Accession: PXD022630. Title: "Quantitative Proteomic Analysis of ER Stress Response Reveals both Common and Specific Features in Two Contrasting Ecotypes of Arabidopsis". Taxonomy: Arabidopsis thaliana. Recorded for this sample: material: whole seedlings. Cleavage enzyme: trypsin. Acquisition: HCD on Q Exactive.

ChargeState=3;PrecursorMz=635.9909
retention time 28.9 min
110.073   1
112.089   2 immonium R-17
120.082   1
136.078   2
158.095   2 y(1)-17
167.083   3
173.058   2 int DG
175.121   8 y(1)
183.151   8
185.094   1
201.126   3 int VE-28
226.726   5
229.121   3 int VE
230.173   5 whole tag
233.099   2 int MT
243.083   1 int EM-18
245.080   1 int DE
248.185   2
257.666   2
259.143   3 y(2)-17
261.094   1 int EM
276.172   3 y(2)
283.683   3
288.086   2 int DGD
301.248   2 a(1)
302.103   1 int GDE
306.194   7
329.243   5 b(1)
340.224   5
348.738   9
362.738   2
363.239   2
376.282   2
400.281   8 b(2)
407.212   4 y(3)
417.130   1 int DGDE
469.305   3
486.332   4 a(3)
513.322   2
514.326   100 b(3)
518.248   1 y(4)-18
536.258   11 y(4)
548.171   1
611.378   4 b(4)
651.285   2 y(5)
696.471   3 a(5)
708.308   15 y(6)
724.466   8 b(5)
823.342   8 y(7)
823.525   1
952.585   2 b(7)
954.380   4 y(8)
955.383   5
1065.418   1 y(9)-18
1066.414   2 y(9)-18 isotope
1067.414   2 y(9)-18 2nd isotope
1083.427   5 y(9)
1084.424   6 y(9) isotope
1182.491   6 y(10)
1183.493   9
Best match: (tmt)-VANPIVEMDGDEMTR (confidence 99%)
Mods: a TMT 6/10/11-plex tag on the N-terminus
Formula: C76[13C]4H133N20[15N]O28S2
Cleavages seen: 14 of 14
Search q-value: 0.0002
Measured neutral mass: 1904.951 Da